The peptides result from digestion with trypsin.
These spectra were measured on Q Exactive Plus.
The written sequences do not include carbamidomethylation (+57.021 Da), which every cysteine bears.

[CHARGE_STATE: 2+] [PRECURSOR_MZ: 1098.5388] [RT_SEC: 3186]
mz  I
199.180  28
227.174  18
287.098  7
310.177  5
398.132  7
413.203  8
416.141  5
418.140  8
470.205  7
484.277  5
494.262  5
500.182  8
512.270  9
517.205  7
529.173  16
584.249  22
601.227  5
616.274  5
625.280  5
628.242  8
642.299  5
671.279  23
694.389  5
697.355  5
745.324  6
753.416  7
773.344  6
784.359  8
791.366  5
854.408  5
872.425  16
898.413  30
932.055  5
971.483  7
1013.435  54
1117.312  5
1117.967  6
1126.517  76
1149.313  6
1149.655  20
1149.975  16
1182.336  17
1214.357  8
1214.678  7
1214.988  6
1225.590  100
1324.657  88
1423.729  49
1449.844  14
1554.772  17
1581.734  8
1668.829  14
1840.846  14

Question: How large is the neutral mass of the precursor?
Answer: 2195.063 Da, the result of (m/z minus 1.00728) times 2.

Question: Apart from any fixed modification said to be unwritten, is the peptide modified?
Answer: Yes, the peptide has deamidation on N4.

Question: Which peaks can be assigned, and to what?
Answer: 1225.59 -> y10, 1324.66 -> y11, 1126.52 -> y9, 1013.44 -> y8, 1423.73 -> y12, 898.41 -> y7, 199.18 -> a2, 671.28 -> y5, 584.25 -> y4, 227.17 -> b2, 1554.77 -> y13, 872.43 -> b8, 1668.83 -> y14, 1840.85 -> y16, 784.36 -> y6, 418.14 -> int N(deam)GNM, 470.21 -> y3, 287.10 -> int N(deam)GN, 971.48 -> b9, 773.34 -> b7, 310.18 -> y2, 416.14 -> int EN(deam)GN, 625.28 -> b6-NH3, 854.41 -> b8-H2O, 642.30 -> b6

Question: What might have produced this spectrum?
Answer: LLEN(deam)GNMVVVIDNLSNCYK 0.95

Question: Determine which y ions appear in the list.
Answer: y2, y3, y4, y5, y6, y7, y8, y9, y10, y11, y12, y13, y14 and y16.

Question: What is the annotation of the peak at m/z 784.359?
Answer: m/z 784.359, ion y6, the last 6 residues (LSNCYK), charge 1+.

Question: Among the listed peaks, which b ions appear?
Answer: b2, b6, b7, b8 and b9.

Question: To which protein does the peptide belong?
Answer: UDP-glucose 4-epimerase (NEZAVI_LOCUS3989, A0A9P0E6S4), residues 25 to 43.